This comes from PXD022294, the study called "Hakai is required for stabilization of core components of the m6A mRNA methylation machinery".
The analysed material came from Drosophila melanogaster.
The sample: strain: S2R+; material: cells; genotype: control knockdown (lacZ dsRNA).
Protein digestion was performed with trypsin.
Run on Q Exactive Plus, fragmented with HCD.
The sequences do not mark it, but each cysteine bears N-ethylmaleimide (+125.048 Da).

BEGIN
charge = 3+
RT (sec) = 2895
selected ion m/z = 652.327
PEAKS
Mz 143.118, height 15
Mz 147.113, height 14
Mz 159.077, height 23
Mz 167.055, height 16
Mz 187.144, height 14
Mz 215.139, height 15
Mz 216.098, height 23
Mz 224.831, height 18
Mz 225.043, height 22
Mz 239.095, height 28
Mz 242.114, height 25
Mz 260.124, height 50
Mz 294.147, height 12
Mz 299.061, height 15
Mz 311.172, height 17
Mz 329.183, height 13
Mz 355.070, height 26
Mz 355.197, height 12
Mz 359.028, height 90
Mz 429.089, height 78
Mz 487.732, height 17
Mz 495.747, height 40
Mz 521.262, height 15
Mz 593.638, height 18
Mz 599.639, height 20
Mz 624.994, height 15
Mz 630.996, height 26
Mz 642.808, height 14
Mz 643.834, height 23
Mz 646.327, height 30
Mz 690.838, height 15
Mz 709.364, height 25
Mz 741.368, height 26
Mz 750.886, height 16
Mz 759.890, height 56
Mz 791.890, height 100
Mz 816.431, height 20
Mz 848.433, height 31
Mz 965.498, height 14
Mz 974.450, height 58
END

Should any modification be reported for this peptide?
Yes, namely oxidation on M13 and oxidation on M16.

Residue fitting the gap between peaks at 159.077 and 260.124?
The distance between the peaks is 101.047, which fits the residue mass of threonine (T), 101.048.

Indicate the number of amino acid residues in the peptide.
Residue count: 17.

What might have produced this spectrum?
TGTITTFKDAHNM[Oxidation]KVM[Oxidation]K (high)

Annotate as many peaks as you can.
y(1) 147.113, y(2) 294.147, y(8)++ 495.747, y(11)++ 690.838, y(12)++ 741.368, y(13)++ 791.890, y(14)++ 848.433, y(15)+++ 599.639, b(2) 159.077, b(3) 260.124, b(9) 965.498, y(12)-CH4SO++ 709.364, y(13)-CH4SO++ 759.890, y(14)-CH4SO++ 816.431, b(3)-H2O 242.114, b(4)-H2O 355.197, p-CH4SO+++ 630.996, p-H2O+++ 646.327